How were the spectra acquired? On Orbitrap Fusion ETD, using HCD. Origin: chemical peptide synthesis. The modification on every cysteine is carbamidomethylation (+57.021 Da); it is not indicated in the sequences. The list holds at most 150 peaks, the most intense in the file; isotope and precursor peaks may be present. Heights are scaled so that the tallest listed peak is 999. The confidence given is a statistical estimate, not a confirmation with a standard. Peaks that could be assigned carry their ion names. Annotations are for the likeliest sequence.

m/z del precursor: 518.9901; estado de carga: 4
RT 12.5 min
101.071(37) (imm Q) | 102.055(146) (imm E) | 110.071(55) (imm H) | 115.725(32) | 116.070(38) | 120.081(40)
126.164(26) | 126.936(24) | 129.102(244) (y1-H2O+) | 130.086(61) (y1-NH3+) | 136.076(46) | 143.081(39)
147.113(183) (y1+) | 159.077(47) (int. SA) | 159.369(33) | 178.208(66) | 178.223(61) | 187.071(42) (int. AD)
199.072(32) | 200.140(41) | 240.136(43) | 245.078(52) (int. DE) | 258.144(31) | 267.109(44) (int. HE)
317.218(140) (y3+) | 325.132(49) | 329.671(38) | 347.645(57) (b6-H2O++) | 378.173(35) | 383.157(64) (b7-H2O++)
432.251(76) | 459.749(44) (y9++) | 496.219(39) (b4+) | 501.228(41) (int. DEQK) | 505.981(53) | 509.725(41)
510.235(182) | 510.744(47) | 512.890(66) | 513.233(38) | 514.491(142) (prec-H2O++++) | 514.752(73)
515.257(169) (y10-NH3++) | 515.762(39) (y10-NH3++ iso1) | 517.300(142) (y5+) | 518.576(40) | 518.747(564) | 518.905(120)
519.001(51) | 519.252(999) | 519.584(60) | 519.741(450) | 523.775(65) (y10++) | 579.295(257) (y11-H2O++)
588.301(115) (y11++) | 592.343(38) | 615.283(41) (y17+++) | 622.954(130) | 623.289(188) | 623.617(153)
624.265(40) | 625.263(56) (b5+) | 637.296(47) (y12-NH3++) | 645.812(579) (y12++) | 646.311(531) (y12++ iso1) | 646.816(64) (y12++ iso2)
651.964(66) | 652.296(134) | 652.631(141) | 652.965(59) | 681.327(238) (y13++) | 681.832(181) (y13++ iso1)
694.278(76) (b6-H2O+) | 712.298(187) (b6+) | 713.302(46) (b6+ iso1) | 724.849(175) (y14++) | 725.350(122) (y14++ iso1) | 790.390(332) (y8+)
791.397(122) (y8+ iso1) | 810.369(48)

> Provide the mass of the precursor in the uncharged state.
2071.931 Da, obtained as 4 × (m/z − 1.00728).

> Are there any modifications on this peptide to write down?
No modification to report.

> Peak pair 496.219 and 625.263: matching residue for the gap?
It works out to 129.044, which fits glutamate (E) (residue mass 129.043).

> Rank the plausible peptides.
TQHEESADEQKGSEAEGLK
Assignment confidence: 99%

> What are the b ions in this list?
b4, b5 and b6.